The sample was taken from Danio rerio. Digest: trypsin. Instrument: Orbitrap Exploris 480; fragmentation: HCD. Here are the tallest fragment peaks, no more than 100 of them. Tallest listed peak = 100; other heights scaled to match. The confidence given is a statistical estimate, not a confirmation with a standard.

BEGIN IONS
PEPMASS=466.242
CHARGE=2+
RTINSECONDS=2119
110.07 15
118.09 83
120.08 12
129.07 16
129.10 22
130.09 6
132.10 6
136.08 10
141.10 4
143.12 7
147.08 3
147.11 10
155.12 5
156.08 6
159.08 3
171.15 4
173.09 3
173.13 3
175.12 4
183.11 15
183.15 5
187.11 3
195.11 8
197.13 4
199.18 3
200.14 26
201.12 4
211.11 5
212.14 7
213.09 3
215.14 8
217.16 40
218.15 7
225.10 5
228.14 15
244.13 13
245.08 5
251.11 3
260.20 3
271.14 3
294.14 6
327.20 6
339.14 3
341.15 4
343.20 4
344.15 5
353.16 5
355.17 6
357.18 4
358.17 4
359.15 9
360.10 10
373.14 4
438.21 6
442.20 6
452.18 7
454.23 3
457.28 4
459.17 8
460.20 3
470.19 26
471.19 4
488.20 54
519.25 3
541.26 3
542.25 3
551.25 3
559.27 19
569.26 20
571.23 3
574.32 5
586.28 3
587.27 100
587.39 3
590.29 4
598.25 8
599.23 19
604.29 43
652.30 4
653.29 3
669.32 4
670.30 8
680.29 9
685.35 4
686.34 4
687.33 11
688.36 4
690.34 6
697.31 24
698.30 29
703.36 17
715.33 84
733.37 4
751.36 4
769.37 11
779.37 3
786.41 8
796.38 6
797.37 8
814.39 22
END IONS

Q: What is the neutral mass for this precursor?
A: The expression (m/z − 1.00728) × 2 evaluates to 930.469 Da.

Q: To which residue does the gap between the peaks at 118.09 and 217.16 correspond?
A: A gap of 99.07 fits valine (V), residue mass 99.07.

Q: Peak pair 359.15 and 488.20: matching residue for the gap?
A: Difference 129.05, in line with glutamate (E) (residue mass 129.04).

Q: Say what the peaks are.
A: 118.09 (y1) | 200.14 (internal-VQ-28) | 217.16 (y2) | 228.14 (internal-VQ) | 244.13 (b2) | 245.08 (internal-DE) | 294.14 (b5^2) | 327.20 (y3-18) | 341.15 (b3-18) | 344.15 (internal-DEV) | 357.18 (internal-EVQ) | 358.17 (b6^2) | 359.15 (b3) | 360.10 (internal-DDE) | 470.19 (b4-18) | 488.20 (b4) | 559.27 (a5) | 569.26 (b5-18) | 587.27 (b5) | 687.33 (a6) | 688.36 (y6) | 697.31 (b6-18) | 698.30 (b6-17) | 715.33 (b6) | 796.38 (b7-18) | 797.37 (b7-17) | 814.39 (b7)

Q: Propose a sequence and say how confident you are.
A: KDDEVQVV
Probability: 99%